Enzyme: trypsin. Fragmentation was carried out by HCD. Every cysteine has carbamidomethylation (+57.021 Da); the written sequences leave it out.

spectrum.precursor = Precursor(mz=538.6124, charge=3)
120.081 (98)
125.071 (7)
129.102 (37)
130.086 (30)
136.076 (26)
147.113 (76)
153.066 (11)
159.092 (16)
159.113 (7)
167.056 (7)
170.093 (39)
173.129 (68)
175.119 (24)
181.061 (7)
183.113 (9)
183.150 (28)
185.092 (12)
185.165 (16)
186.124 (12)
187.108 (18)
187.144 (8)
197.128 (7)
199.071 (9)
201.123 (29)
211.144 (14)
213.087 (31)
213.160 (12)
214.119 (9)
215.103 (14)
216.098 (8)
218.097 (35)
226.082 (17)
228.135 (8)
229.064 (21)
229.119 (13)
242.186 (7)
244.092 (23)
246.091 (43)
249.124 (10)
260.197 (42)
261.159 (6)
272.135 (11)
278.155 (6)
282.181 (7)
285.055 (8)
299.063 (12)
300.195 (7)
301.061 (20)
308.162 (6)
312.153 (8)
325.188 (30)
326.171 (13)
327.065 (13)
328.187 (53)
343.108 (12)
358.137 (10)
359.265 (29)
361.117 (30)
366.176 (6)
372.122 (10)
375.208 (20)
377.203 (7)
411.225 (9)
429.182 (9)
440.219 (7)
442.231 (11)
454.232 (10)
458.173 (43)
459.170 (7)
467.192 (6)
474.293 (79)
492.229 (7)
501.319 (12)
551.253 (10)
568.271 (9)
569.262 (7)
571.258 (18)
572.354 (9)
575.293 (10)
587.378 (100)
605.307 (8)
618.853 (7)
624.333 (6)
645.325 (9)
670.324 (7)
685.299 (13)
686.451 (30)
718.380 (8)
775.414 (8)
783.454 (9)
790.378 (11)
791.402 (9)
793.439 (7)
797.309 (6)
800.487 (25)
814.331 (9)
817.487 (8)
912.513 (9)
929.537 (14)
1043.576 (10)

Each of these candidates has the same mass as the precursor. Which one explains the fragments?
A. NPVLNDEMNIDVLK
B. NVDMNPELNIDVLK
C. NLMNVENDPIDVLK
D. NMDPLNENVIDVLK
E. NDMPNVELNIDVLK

Answer: D
Match counts for b and y ions: 5 for A, 6 for B, 6 for C, 15 for D and 7 for E.

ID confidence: 0.99
Annotated peaks:
ion	m/z
y1-H2O	129.102
y1-NH3	130.086
y1	147.113
a2	218.097
b2-NH3	229.064
y2-H2O	242.186
b2	246.091
y2	260.197
int(PLN)	325.188
int(DPL)	326.171
int(VID)	328.187
b3-H2O	343.108
int(NEN)	358.137
y3	359.265
b3	361.117
int(NVID)	442.231
int(PLNE)	454.232
b4	458.173
y4	474.293
int(PLNEN)	568.271
b5	571.258
y5	587.378
y11-NH3++	618.853
b6	685.299
y6	686.451
y7-NH3	783.454
b7-NH3	797.309
y7	800.487
b7	814.331
y8-NH3	912.513
y8	929.537
y9	1043.576